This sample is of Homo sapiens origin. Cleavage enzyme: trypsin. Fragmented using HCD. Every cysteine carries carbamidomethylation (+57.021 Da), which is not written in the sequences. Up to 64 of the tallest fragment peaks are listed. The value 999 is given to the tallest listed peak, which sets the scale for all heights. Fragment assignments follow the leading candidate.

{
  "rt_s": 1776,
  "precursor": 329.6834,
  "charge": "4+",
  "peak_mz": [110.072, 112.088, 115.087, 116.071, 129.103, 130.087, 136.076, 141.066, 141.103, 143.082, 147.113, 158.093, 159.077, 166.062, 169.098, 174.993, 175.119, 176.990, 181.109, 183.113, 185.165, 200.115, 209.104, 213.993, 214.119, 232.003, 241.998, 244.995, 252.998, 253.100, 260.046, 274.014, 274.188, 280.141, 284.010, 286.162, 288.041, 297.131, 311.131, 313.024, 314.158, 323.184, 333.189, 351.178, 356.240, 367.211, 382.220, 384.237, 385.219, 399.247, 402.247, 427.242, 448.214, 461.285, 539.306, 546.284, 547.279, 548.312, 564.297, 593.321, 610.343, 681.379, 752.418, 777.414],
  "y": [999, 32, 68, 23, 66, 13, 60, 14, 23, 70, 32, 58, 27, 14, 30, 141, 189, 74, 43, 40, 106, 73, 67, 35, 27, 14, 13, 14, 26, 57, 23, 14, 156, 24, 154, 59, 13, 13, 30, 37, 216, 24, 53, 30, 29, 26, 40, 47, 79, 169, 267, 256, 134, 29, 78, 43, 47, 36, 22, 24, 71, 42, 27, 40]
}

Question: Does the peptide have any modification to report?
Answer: Yes, the peptide has carbamylation on the N-terminus.

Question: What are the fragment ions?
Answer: {"175.119": "y1+", "274.188": "y2+", "402.247": "y3+", "539.306": "y4+", "610.343": "y5+", "681.379": "y6+", "752.418": "y7+", "200.115": "b1+", "314.158": "b2+", "427.242": "b3+", "564.297": "b4+", "777.414": "b7+", "158.093": "y1-NH3+", "384.237": "y3-H2O+", "385.219": "y3-NH3+", "593.321": "y5-NH3+", "297.131": "b2-NH3+", "547.279": "b4-NH3+", "286.162": "a2+", "399.247": "a3+", "115.087": "int(AA-CO)", "143.082": "int(AA)", "181.109": "int(HA-CO)", "209.104": "int(HA)", "214.119": "int(AAA)", "280.141": "int(HAA)", "351.178": "int(HAAA)", "110.072": "imm. H", "112.088": "imm. R-NH3"}

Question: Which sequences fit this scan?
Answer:
1. (carb)-RNIHAAAHQVR: 99%

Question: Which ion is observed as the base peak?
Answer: m/z 110.072 is identified as imm. H, representing the immonium ion of histidine.